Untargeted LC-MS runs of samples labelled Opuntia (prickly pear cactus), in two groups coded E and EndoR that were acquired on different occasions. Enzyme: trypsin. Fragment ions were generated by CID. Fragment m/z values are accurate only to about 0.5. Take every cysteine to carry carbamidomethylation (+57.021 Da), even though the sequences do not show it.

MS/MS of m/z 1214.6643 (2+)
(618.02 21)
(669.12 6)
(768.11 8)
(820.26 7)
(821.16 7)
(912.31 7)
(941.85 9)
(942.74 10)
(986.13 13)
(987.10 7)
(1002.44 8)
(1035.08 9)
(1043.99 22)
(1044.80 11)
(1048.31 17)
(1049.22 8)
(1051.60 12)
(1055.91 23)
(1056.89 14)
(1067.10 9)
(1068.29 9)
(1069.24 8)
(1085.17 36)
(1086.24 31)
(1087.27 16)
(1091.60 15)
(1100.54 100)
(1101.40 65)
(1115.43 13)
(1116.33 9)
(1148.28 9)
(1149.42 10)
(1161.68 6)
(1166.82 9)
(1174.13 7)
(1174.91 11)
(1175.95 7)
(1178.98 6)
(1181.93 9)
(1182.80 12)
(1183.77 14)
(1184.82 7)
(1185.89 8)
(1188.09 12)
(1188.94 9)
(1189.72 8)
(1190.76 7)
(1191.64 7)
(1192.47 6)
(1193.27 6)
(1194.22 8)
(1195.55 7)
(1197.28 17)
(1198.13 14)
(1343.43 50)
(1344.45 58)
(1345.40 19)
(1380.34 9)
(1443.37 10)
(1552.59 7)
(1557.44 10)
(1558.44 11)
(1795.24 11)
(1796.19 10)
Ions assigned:
- b22²⁺, 1100.54
- y14, 1343.43
- b10, 1085.17
- b10+i, 1086.24
- y21²⁺, 1055.91
- b21²⁺, 1043.99
- y11, 1048.31
- b9, 986.13
- y16+i, 1558.44
- y16, 1557.44
- b13, 1380.34
- b10-H2O, 1067.10
- y11+i, 1049.22
- b9+i, 987.10
- y6, 669.12
First choice: M(+15.99)GIPVEEVDVPVVGGHAGITILPL
Confidence: 0.80
Close rivals: something else (0.20)